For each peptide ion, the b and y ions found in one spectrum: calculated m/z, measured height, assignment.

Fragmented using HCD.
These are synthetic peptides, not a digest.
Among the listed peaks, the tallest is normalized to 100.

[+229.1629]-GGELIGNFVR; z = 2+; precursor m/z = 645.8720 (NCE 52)
175.119	48	y1
274.187	6	y2
287.192	7	b1
344.213	10	b2
421.256	3	y3
473.256	100	b3
535.299	2	y4
586.340	55	b4
592.320	3	y5
699.424	11	b5
705.404	2	y6
756.445	14	b6
818.488	2	y7
870.488	7	b7

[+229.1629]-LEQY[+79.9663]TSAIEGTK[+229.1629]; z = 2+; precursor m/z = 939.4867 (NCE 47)
343.254	94	b1
376.276	49	y1
472.297	100	b2
477.323	15	y2
534.345	40	y3
600.355	56	b3
663.387	20	y4
776.472	8	y5
843.385	15	b4
847.509	6	y6
934.541	5	y7
944.433	4	b5
1031.465	6	b6
1035.588	4	y8
1102.502	4	b7

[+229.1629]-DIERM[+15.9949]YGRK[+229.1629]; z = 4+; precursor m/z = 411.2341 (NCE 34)
295.203	9	y3^2
345.197	100	b1
352.538	4	y6^3
372.216	30	b4^2
376.276	39	y1
376.734	35	y4^2
422.887	9	b8^3
433.246	30	y8^3
445.734	9	b5^2
450.252	22	y5^2
458.281	43	b2
587.324	22	b3

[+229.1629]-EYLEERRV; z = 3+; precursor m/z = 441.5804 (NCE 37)
118.086	1	y1
215.648	30	y3^2
274.187	10	y2
280.169	75	y4^2
344.690	3	y5^2
359.213	81	b1
401.233	4	y6^2
430.288	4	y3
482.764	17	y7^2
522.276	100	b2
525.277	9	b6^2
559.331	2	y4
635.360	26	b3
688.374	1	y5
764.403	19	b4
893.445	3	b5

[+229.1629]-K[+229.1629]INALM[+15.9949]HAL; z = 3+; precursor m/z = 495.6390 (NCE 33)
132.102	5	y1
203.139	11	y2
294.218	2	b1^2
340.198	7	y3
350.760	2	b2^2
407.781	6	b3^2
443.300	32	b4^2
499.842	65	b5^2
573.359	100	b6^2
641.889	9	b7^2
1145.712	1	b6

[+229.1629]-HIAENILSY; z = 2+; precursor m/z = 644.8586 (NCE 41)
182.081	17	y1
269.113	13	y2
340.700	28	b4^2
367.229	54	b1
397.722	40	b5^2
454.264	5	b6^2
480.313	43	b2
551.350	30	b3
680.393	44	b4
794.436	100	b5
907.520	9	b6

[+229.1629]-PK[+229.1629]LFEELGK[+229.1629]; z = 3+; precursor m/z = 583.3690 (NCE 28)
342.744	14	b2^2
376.276	5	y1
399.286	38	b3^2
433.297	58	y2
472.820	60	b4^2
537.342	62	b5^2
546.381	29	y3
601.863	100	b6^2
658.405	57	b7^2
675.424	21	y4
686.916	9	b8^2
804.466	18	y5
951.535	9	y6

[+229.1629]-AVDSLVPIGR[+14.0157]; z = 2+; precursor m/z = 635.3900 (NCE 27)
189.135	23	y1
246.156	3	y2
301.207	35	b1
400.276	25	b2
456.293	31	y4
515.303	100	b3
555.361	7	y5
602.335	10	b4
668.445	6	y6
715.419	21	b5
755.477	70	y7
814.487	51	b6
870.504	16	y8
969.573	14	y9
1024.624	3	b8
1081.646	7	b9

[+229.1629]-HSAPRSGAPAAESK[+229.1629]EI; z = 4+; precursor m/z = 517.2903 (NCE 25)
132.102	6	y1
261.145	5	y2
353.221	4	y4^2
364.203	5	b9^3
387.882	11	b10^3
411.561	16	b11^3
417.742	4	y5^2
453.261	2	y6^2
454.576	12	b12^3
483.586	3	b13^3
497.275	31	b8^2
581.320	91	b10^2
602.672	100	b14^3
616.839	91	b11^2
618.402	14	y3
645.686	56	b15^3
681.360	29	b12^2
705.434	21	y4
834.477	7	y5

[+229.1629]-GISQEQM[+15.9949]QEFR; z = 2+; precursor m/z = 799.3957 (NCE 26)
175.119	40	y1
287.192	21	b1
322.187	100	y2
400.276	54	b2
451.230	7	y3
487.308	19	b3
579.289	12	y4
615.366	21	b4
726.324	5	y5
744.409	56	b5
854.383	29	y6
872.468	33	b6
1019.503	12	b7
1111.484	7	y8
1147.562	10	b8
1198.516	33	y9
1276.604	48	b9
1311.600	6	y10
1423.672	18	b10

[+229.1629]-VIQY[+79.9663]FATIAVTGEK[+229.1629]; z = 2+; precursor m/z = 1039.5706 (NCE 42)
329.239	100	b1
376.276	41	y1
442.323	51	b2
505.318	7	y2
562.340	26	y3
570.381	42	b3
663.387	31	y4
762.456	11	y5
813.411	17	b4
833.493	18	y6
946.577	6	y7
960.479	12	b5
1031.516	9	b6
1047.625	4	y8
1118.662	4	y9
1132.564	4	b7
1316.685	4	b9